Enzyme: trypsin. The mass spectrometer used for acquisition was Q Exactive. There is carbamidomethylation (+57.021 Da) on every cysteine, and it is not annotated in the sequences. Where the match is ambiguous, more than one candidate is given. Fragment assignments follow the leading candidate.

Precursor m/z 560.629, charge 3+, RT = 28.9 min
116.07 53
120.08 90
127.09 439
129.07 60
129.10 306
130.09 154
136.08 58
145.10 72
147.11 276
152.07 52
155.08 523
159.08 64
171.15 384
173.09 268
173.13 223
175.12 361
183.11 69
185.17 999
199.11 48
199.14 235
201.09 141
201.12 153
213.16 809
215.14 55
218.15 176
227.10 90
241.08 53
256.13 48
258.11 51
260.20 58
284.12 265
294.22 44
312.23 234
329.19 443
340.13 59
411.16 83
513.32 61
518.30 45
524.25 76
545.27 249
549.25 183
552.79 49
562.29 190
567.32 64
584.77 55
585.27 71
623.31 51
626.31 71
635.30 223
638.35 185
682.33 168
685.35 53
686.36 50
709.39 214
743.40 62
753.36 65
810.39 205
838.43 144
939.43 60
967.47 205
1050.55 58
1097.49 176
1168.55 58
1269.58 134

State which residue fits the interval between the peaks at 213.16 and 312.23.
The gap amounts to 99.07; the matching residue is valine (V) at residue mass 99.07.

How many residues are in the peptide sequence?
Residues: 17.

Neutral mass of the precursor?
1678.865 Da, i.e. (m/z − 1.00728) × 3.

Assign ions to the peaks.
  185.17 a2
  213.16 b2
  155.08 internal-PG
  329.19 y3
  127.09 internal-PG-CO
  171.15 internal-VV-CO
  175.12 y1
  173.09 internal-TA
  284.12 internal-EPG
  545.27 y5
  199.14 internal-VV
  312.23 b3
  173.13 internal-VT-CO
  635.30 y13++
  810.39 y8
  549.25 y11++
  1097.49 y11
  682.33 y6
  201.12 internal-VT
  1269.58 y13
  227.10 internal-EP
  145.10 internal-TA-CO
  585.27 y12++ isotope
  183.11 internal-VT-H2O
  753.36 y7
  159.08 internal-GT
  939.43 y9
  129.07 internal-AG
  1168.55 y12
  584.77 y12++
  258.11 internal-EGA
  199.11 internal-EP-CO
  294.22 b3-H2O

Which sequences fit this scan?
  IVVVTAGTEGAHSEPGR - firm

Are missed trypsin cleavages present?
There are none.

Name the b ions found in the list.
b2 and b3.

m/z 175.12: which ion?
The signal at m/z 175.12 is annotated y1: the last residue (R), charge 1+.